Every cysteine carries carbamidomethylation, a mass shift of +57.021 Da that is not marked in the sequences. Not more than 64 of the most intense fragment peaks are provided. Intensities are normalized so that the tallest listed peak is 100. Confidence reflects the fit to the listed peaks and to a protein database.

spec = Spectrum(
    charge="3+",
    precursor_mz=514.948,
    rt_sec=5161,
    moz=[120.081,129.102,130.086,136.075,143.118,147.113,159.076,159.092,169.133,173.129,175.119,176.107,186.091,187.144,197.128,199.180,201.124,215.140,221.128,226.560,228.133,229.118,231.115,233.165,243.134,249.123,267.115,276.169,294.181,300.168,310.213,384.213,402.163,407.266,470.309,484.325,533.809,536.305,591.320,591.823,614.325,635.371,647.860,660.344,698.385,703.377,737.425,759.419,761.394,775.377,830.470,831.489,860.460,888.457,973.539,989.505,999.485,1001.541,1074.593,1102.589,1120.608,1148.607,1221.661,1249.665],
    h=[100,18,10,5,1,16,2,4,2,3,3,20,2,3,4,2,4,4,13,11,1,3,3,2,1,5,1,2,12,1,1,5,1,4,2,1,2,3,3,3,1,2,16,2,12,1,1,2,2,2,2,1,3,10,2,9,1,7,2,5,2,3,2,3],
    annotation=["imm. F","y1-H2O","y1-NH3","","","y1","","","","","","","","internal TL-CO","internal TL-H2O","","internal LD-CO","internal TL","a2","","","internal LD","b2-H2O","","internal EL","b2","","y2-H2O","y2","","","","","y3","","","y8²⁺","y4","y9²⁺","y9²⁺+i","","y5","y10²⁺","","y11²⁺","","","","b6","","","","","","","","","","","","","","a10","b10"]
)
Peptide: FTLDRQFVELFK - 99%
Matched intensity: 67% | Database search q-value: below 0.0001 | From protein: Protein translocase subunit SecD (secD, H9UE72) | Precursor neutral mass: 1541.822 Da | Termini: one end was not made by the enzyme

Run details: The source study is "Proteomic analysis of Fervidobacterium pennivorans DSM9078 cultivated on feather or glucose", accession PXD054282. This sample is of Fervidobacterium pennivorans DSM 9078 origin. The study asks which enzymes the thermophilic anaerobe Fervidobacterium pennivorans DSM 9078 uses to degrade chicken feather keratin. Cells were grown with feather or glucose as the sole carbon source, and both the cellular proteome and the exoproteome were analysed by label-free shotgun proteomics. The sample: strain: DSM 9078; genome: CP003260. Protease for the digest: trypsin. Run on Orbitrap Exploris 480.